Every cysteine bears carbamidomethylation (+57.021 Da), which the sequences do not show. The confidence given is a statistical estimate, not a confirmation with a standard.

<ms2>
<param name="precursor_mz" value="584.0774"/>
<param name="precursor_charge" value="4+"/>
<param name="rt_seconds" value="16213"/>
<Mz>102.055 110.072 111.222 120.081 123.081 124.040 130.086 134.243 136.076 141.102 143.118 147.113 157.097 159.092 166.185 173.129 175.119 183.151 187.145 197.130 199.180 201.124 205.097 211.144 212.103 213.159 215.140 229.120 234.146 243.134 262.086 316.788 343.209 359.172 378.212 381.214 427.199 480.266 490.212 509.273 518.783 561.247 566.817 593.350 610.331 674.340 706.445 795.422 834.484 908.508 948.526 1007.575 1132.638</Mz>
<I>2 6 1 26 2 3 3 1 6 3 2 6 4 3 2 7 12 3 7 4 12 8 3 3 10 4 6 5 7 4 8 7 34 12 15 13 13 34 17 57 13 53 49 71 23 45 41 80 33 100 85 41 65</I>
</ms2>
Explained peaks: 175.119 [y1 +R], 343.209 [y3 +PA], 480.266 [y4 +H], 593.350 [y5 +I], 706.445 [y6 +I], 834.484 [y7 +Q], 948.526 [y8 +N], 1132.638 [y10 +PS], 566.817 [y10++], 378.212 [y10+++], 610.331 [y11++ +S], 199.180 [a2], 173.129 [internal-LS-CO], 183.151 [internal-LP-CO], 187.145 [internal-IT-CO], 197.130 [internal-IT-H2O], 201.124 [internal-LS], 211.144 [internal-LP], 212.103 [internal-PN], 215.140 [internal-IT], 359.172 [internal-PNF], 490.212 [internal-PNFM], 561.247 [internal-PNFMA], 110.072 [Imm-H], 120.081 [Imm-F]
Top hit: LLPNFMAITLSPSNQIIHPAR
Conf.: 90%
Modifications: none; Chemical formula: C106H173N29O28S; Precursor error: +3.4 ppm; Bond coverage: 9 of 20; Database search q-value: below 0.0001; Protein match: NAD/NADP octopine/nopaline dehydrogenase, alpha-helical domain-containing protein (BN1205_083830, V4ZJ48); Location: 207-227; Measured neutral mass: 2332.280 Da; Residues whose order the peaks leave open: L1-L10, P12-S13, P19-A20

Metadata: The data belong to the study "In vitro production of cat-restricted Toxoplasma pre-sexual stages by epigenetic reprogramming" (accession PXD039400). The study's record names Homo sapiens and Toxoplasma gondii RH. Recorded for this sample: strain: RH AP2XII-1 mAID / AP2XI-2 mAID; material: infected human foreskin fibroblast cells; genotype: AP2XII-1 and AP2XI-2 conditional double knockdown (auxin-inducible degron); treatment: indole-3-acetic acid (AP2 depletion); time: 48 h; medium: DMEM with 10% fetal bovine serum. Digestion protease: trypsin. Spectrometer: Q Exactive HF.